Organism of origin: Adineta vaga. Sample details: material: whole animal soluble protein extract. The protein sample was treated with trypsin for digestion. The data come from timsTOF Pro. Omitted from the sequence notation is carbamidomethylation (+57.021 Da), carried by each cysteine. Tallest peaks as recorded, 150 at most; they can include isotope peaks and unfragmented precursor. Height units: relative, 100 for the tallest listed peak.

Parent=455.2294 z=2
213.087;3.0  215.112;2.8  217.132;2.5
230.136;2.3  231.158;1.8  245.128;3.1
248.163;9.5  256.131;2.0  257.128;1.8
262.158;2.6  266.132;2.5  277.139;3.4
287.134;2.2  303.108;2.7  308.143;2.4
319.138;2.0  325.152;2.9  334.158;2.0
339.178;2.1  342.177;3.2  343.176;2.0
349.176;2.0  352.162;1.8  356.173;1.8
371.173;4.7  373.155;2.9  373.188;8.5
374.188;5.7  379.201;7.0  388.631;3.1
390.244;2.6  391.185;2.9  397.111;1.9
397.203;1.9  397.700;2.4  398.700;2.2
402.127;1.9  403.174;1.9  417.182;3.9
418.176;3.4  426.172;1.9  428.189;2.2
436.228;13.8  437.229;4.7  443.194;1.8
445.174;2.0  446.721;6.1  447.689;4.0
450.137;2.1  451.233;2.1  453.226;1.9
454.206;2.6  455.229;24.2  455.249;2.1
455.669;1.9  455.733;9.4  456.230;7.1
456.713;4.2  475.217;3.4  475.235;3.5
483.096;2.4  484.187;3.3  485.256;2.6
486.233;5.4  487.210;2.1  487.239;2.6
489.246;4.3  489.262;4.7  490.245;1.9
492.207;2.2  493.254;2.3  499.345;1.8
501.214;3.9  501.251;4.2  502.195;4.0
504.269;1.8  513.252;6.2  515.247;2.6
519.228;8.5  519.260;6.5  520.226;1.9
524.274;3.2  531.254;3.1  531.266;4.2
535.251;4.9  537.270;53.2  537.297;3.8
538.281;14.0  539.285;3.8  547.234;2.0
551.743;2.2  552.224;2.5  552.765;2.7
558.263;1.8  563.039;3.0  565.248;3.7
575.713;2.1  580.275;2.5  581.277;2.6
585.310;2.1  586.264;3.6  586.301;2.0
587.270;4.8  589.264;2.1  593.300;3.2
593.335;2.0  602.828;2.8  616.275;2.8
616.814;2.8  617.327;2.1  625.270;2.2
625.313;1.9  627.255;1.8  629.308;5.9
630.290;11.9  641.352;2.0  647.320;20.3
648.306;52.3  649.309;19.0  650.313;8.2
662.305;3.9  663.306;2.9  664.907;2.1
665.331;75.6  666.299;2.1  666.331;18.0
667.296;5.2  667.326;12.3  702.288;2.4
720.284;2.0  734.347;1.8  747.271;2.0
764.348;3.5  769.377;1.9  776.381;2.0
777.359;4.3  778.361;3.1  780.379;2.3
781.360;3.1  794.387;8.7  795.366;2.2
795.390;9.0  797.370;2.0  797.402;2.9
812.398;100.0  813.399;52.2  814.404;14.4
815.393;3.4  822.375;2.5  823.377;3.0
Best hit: PFQTGMTK
Estimated probability: 99%
PTMs: none | Elemental formula: C40H64N10O12S | Intensity explained: 59% | From protein: Translationally-controlled tumor protein homolog (EDS130_LOCUS19169, A0A813Q7N0) | Residues: 115-122 | Peptide ends: one end was not made by the enzyme
Fragment annotation:
mz,ion
217.132,a2
245.128,b2
248.163,y2
287.134,int QTG
373.188,b3
379.201,y3
397.700,y7-H2O++
418.176,int QTGM
436.228,y4
437.229,y4 13C
446.721,parent-NH3++
455.229,parent++
455.733,parent++ 13C
513.252,b5-H2O
519.260,y5-H2O
531.254,b5
537.270,y5
647.320,y6-H2O
648.306,y6-NH3
649.309,y6-NH3 13C
650.313,y6-NH3 13C2
662.305,b6
663.306,b6 13C
665.331,y6
666.331,y6 13C
794.387,y7-H2O
795.366,y7-NH3
812.398,y7
813.399,y7 13C
814.404,y7 13C2